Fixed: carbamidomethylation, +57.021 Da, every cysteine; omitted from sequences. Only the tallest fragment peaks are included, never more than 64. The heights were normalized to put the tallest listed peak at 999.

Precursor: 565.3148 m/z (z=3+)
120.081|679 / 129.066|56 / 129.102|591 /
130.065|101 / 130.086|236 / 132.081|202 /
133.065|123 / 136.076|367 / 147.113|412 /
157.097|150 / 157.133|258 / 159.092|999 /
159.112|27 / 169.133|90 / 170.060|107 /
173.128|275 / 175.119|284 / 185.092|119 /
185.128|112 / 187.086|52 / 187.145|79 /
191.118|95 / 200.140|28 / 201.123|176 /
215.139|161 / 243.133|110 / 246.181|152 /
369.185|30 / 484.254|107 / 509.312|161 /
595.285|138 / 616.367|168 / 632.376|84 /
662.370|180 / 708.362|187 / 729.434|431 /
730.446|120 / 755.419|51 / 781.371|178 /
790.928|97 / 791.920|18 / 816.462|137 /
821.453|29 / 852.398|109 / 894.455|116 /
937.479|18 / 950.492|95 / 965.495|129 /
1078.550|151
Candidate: IAWPRDPEIIEQVK
Confidence in the match: 99%
Mods: none
Elemental formula: C78H124N20O22
Theoretical neutral mass: 1692.9199 Da
Precursor mass error: +1.6 ppm
Matched intensity: 42%
Bond coverage: 7 of 13
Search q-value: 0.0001
Precursor neutral mass: 1692.923 Da
Order not fixed by the main ion series: P4-E8, I10-Q12
Interpreted peaks:
120.081|679 (?) / 129.066|56 (?) / 129.102|591 (y1-H2O) /
130.065|101 (?) / 130.086|236 (y1-NH3) / 132.081|202 (?) /
133.065|123 (?) / 136.076|367 (?) / 147.113|412 (y1) /
157.097|150 (?) / 157.133|258 (a2) / 159.092|999 (immonium W) /
159.112|27 (?) / 169.133|90 (?) / 170.060|107 (?) /
173.128|275 (?) / 175.119|284 (?) / 185.092|119 (?) /
185.128|112 (b2) / 187.086|52 (?) / 187.145|79 (?) /
191.118|95 (?) / 200.140|28 (?) / 201.123|176 (?) /
215.139|161 (?) / 243.133|110 (?) / 246.181|152 (y2) /
369.185|30 (?) / 484.254|107 (?) / 509.312|161 (?) /
595.285|138 (internal-PRDPE) / 616.367|168 (y5) / 632.376|84 (?) /
662.370|180 (y11++) / 708.362|187 (?) / 729.434|431 (?) /
730.446|120 (?) / 755.419|51 (y12++) / 781.371|178 (?) /
790.928|97 (y13++) / 791.920|18 (?) / 816.462|137 (?) /
821.453|29 (?) / 852.398|109 (?) / 894.455|116 (?) /
937.479|18 (?) / 950.492|95 (?) / 965.495|129 (b8) /
1078.550|151 (b9)

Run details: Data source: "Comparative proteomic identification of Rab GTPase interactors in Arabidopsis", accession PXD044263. Origin (species): Arabidopsis thaliana. The sample: strain: Col-0; material: roots; treatment: naphthyl acetic acid; dose: 5 µM; time: 3 days after treatment (17 days growth); medium: 0.3x Murashige and Skoog, 1% sucrose, liquid; extract: anti-GFP co-immunoprecipitation of crosslinked microsomes. Enzymatic digestion was performed using trypsin. Instrument = Q Exactive.